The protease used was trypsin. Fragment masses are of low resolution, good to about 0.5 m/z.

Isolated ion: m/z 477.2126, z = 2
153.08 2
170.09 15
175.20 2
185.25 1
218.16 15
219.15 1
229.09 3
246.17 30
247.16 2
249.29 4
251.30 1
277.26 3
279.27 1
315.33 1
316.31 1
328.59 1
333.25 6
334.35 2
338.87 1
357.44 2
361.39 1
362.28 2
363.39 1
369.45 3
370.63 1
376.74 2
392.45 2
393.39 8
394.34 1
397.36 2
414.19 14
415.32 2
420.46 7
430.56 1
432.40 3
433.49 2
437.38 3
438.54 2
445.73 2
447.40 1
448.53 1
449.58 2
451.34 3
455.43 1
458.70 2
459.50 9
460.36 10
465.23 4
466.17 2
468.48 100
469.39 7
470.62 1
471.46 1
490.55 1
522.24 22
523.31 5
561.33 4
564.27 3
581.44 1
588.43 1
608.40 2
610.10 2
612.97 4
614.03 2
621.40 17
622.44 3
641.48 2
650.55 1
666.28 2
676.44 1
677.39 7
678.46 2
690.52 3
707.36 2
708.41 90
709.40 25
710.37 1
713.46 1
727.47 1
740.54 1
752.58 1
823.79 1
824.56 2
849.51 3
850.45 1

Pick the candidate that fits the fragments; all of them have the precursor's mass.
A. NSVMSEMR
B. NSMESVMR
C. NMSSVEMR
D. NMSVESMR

NMSVESMR, candidate D.

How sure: high
Peak labels: y3 +SMR = 393.39, y4 +E = 522.24, y5 +V = 621.40, y6 +S = 708.41, y7^2 +M = 420.46, b2 +NM = 246.17, b3 +S = 333.25, b4 +V = 432.40, b5 +E = 561.33, b2-17 = 229.09, b4-18 = 414.19, a2 = 218.16, p-18^2 = 468.48, y3+i = 394.34, y4+i = 523.31, y5+i = 622.44, y6+i = 709.40